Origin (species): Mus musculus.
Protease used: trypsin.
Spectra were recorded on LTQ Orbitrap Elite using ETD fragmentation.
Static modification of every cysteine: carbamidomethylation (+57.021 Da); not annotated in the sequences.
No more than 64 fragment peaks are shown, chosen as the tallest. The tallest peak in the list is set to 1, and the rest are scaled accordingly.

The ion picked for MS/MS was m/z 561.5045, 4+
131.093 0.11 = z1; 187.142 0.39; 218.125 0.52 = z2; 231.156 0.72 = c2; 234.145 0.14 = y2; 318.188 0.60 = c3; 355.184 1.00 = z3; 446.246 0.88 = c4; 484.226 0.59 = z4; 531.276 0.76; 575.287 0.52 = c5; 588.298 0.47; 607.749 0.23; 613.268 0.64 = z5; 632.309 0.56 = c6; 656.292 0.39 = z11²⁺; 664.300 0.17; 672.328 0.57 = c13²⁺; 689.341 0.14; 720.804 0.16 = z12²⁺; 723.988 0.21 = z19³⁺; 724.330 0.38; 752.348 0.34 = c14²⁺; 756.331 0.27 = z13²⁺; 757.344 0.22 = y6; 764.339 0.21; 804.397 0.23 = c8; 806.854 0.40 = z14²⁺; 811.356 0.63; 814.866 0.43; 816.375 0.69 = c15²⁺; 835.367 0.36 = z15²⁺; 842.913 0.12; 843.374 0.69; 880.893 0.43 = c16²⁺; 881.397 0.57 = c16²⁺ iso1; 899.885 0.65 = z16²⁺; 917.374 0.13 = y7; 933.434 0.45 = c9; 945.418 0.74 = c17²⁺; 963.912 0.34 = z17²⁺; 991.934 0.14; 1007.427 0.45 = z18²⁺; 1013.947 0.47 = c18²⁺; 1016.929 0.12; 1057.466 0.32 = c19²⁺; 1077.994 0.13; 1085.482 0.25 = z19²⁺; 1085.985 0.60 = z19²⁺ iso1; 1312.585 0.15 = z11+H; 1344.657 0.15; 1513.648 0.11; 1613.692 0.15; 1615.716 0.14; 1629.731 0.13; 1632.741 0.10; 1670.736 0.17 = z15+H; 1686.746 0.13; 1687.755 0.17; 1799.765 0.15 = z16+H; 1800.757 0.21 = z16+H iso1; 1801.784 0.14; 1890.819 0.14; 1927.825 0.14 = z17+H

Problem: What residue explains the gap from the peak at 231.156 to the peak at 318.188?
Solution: The distance between the peaks is 87.032, which fits the residue mass of serine (S), 87.032.

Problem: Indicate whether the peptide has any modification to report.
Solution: Nope.

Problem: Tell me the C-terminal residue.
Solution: Lysine (K).

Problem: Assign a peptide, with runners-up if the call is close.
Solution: GRSQEGTAEIPAECQEEHSK
Match confidence: 99%
Also possible: none in contention

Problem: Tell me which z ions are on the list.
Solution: z1, z2, z3, z4, z5, z11, z12, z13, z14, z15, z16, z17, z18 and z19.